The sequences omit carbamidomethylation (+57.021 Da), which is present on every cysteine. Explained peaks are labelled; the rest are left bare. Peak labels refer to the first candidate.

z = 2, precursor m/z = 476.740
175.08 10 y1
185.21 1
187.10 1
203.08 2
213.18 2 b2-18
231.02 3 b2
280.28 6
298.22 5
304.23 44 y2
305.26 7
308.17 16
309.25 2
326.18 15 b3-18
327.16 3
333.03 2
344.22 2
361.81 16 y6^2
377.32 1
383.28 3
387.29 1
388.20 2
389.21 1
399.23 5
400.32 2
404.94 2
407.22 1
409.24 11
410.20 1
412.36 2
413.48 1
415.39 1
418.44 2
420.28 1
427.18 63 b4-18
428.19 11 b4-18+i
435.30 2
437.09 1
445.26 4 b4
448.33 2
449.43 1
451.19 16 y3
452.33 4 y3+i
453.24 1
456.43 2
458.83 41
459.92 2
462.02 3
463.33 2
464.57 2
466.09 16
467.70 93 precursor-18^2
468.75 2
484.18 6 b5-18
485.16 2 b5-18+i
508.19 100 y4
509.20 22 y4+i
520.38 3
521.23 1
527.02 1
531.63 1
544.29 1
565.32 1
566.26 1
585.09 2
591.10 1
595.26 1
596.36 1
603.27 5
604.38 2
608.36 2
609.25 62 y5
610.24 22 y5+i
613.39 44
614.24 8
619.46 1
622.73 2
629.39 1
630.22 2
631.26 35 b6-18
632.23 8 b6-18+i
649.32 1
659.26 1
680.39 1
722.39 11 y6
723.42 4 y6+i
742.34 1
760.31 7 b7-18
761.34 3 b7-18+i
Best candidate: ETITGFER, 99%
Chemical formula: C41H65N11O15
Share of listed intensity explained: 69%
Backbone bonds with an ion: 6 of 7
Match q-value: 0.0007
Precursor neutral mass: 951.465 Da
Order taken from the database: E1-T2

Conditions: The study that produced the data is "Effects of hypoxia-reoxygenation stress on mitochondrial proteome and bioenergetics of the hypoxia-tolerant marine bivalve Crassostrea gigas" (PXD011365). The sample was prepared from Magallana gigas. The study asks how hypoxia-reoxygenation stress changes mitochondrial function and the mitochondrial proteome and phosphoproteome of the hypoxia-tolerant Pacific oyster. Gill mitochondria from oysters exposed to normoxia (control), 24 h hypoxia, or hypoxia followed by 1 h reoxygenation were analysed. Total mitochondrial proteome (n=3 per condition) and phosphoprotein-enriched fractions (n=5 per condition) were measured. Sample conditions: material: gill mitochondria; extract: phosphoprotein-enriched mitochondrial proteins. Protein cleavage by trypsin. Fragments were measured at unit resolution, so match them within 0.5 m/z.